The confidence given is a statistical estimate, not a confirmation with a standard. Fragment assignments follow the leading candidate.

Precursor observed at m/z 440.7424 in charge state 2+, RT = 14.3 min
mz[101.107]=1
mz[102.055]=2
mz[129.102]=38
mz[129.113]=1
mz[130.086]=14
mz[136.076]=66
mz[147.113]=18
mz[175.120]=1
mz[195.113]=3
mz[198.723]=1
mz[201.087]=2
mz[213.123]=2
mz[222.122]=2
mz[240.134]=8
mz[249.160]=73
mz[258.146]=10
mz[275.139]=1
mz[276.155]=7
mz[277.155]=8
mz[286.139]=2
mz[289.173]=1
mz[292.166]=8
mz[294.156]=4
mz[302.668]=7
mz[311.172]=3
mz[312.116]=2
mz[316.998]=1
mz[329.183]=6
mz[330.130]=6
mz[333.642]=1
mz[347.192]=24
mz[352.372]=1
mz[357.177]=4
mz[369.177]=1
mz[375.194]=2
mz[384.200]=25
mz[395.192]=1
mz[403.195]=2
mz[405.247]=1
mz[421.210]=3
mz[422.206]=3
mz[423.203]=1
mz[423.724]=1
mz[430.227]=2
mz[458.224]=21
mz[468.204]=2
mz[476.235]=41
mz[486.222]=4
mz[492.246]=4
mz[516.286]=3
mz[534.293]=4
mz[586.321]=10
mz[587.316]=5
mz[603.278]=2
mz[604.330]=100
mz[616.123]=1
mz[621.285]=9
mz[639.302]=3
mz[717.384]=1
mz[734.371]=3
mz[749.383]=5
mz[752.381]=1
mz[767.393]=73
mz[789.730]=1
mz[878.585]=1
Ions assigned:
147.113: y1
276.155: y2
347.192: y3
476.235: y4
604.330: y5
302.668: y5^2+
767.393: y6
384.200: y6^2+
277.155: b2
405.247: b3
534.293: b4
734.371: b6
129.102: y1-H2O
130.086: y1-NH3
258.146: y2-H2O
329.183: y3-H2O
458.224: y4-H2O
586.321: y5-H2O
294.156: y5-NH3^2+
749.383: y6-H2O
375.194: y6-H2O^2+
516.286: b4-H2O
587.316: b5-H2O
249.160: a2
201.087: int EA
292.166: int YK
312.116: int EAE-H2O
330.130: int EAE
403.195: int YKE-H2O
421.210: int YKE
492.246: int YKEA
101.107: imm. K
102.055: imm. E
136.076: imm. Y
Call: LYKEAEK
Certainty: very strong
Mods: none; Molecular formula: C40H65N9O13; Precursor error: +0.1 ppm; Precursor neutral mass: 879.470 Da; Residues whose order the peaks leave open: none

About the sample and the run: Conditions of this sample: run type: standard. The peptide ions were fragmented by HCD. No biological sample was used; the peptides were synthesised.